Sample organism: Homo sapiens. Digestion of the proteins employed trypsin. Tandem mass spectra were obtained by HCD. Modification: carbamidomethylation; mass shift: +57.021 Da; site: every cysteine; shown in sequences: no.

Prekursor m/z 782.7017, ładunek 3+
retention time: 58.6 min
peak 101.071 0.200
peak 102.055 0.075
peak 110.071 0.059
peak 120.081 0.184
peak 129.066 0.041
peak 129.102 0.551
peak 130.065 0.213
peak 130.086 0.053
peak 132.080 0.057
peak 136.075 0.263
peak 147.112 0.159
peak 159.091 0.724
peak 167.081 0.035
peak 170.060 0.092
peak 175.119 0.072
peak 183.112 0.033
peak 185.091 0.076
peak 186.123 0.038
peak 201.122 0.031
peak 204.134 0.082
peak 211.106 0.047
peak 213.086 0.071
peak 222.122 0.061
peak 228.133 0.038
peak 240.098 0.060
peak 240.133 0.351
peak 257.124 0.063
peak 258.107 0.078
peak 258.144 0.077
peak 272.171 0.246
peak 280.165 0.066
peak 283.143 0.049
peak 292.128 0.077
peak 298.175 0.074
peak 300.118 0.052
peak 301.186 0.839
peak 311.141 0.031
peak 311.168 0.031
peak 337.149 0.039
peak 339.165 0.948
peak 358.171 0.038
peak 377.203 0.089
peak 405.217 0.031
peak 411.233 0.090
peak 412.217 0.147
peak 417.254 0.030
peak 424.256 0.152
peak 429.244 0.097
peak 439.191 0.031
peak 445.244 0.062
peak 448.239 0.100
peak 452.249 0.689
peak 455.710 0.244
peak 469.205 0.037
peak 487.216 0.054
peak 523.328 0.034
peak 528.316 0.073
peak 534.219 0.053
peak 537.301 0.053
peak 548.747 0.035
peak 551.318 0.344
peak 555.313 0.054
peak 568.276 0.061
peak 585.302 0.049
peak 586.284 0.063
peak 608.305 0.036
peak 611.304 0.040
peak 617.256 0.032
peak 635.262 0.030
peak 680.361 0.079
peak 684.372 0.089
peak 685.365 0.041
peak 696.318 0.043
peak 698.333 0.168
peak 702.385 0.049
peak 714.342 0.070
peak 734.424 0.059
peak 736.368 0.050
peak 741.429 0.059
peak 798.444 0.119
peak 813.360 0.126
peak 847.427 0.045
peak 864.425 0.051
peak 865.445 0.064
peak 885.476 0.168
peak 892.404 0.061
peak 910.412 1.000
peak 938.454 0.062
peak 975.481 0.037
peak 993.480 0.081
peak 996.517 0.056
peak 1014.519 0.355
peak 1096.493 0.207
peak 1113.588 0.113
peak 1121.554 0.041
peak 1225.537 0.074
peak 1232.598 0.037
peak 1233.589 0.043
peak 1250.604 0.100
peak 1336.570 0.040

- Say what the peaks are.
  y1: 147.112
y3: 377.203
y4: 448.239
y5: 611.304
y6: 698.333
y7: 813.360
y8: 910.412
y8^2: 455.710
y9: 1096.493
y9^2: 548.747
y10: 1225.537
b2: 258.144
b5: 555.313
b6: 702.385
b7: 865.445
b9: 1121.554
b10: 1250.604
y1-H2O: 129.102
y1-NH3: 130.086
y8-H2O: 892.404
y11-NH3: 1336.570
b2-H2O: 240.133
b5-H2O: 537.301
b6-H2O: 684.372
b7-H2O: 847.427
b10-H2O: 1232.598
a1: 102.055
internal PSI-H2O: 280.165
internal PSI: 298.175
internal PDS: 300.118
internal PSIF: 445.244
internal PDSYA: 534.219
internal PSIFY: 608.305
internal PDSYAT: 635.262
internal PSIFYQ: 736.368
immonium Q: 101.071
immonium F: 120.081
immonium Y: 136.075
immonium W: 159.091

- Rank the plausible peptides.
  {"EKPSIFYQQEWPDSYATEK": "99%"}

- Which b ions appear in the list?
  b2, b5, b6, b7, b9 and b10.

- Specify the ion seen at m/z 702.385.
  The annotation at m/z 702.385 is b6, which stands for the first 6 residues (EKPSIF), charge 1+.

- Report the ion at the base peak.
  That's y8 at m/z 910.412, in other words the last 8 residues (PDSYATEK), charge 1+.

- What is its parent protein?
  Centrosome-associated protein ALMS1 (ALMS1, Q8TCU4), residues 1007 to 1025.